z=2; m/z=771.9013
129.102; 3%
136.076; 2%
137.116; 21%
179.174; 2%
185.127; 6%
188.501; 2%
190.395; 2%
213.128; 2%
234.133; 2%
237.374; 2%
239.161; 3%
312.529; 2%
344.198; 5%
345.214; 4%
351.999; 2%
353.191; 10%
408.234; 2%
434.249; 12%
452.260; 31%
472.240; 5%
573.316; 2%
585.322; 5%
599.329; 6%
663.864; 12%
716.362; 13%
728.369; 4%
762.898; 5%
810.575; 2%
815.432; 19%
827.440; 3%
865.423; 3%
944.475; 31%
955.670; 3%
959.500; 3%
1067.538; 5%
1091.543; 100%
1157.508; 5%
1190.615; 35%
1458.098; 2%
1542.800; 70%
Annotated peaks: 185.127 (y1); 472.240 (y4); 585.322 (y5); 716.362 (y6); 815.432 (y7); 944.475 (y8); 1091.543 (y9); 1190.615 (y10); 663.864 (y11 2+); 353.191 (b3); 452.260 (b4); 599.329 (b5); 728.369 (b6); 827.440 (b7); 434.249 (b4-H2O); 762.898 (p-H2O 2+); 1542.800 (p); 344.198 (internal-VML)
Peptide: TDK(+8.01)VFEVMLATDR(+10.01)
Confidence: 0.99
Alternative assignments: -
Mods: a heavy SILAC label on K3 and a heavy SILAC label on R13 | Formula: C54[13C]12H109N11[15N]6O22S | Precursor mass error: +0.1 ppm | Matched intensity: 83% | Organism: Homo sapiens

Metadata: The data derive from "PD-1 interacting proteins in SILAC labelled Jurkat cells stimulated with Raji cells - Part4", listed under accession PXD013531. Organism of origin: Homo sapiens. Conditions of this sample: strain: Jurkat T cells with heavy-labelled Raji B cells; material: PD-1-OST affinity-purified complexes from cell lysate; extract: Strep-Tactin affinity purification. Protein digestion was performed with trypsin. Note that the instrument was Orbitrap Fusion Lumos. The software merged each recognised isotope cluster into one peak at charge 1.